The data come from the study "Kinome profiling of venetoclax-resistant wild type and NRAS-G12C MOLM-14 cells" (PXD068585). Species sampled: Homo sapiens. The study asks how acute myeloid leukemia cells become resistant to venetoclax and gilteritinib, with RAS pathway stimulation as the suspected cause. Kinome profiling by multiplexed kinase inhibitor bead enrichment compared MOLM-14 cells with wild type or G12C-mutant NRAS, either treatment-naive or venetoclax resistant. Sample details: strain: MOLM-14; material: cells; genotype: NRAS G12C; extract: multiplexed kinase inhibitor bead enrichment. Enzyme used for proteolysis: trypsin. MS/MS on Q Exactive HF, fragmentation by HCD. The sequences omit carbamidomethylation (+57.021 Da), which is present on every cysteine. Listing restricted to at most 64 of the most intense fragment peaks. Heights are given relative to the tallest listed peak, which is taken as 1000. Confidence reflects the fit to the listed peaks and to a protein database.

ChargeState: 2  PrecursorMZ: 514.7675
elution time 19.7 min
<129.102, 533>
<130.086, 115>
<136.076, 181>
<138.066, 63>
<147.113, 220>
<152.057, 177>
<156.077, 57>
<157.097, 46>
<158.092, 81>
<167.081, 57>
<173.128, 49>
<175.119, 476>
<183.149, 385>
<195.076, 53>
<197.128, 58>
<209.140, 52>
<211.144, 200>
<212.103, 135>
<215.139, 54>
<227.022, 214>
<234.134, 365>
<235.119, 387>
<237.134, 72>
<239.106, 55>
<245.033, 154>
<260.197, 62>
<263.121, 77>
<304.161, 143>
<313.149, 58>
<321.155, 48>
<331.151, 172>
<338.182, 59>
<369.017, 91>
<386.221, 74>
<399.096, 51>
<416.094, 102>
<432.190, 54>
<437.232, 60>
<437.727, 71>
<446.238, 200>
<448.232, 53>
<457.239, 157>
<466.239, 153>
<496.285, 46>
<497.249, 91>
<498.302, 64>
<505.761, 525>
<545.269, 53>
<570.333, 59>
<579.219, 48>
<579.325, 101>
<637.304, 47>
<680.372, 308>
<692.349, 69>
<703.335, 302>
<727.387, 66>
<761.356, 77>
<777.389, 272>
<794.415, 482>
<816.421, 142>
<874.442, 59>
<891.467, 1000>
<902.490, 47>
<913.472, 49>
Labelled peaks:
ion	m/z
y_1 +R	175.12
y_2 +Y	338.18
y_3 +Q	466.24
y_4 +I	579.33
y_5 +T	680.37
y_6 +N	794.42
y_7 +P	891.47
y_7^2	446.24
b_2 +HP	235.12
y_1-NH3	158.09
y_2-NH3	321.16
y_3-H2O	448.23
y_6-NH3	777.39
y_7-NH3	874.44
y_7-H2O^2	437.23
y_7-NH3^2	437.73
b_3-H2O	331.15
precursor-H2O^2	505.76
internal TI-H2O	197.13
internal PN	212.10
internal TI	215.14
internal PNT	313.15
internal NTIQ	457.24
Y immonium	136.08
Match: HPNTIQYR
Confidence: 99%
Modifications: none
Error: +0.5 ppm
Explained intensity: 52%
Bond coverage: 7 of 7
Source protein: Serine/threonine-protein kinase TAO2 (TAOK2, Q9UL54)
Position in protein: 85-92
Taxon: Homo sapiens
Measured neutral mass: 1027.520 Da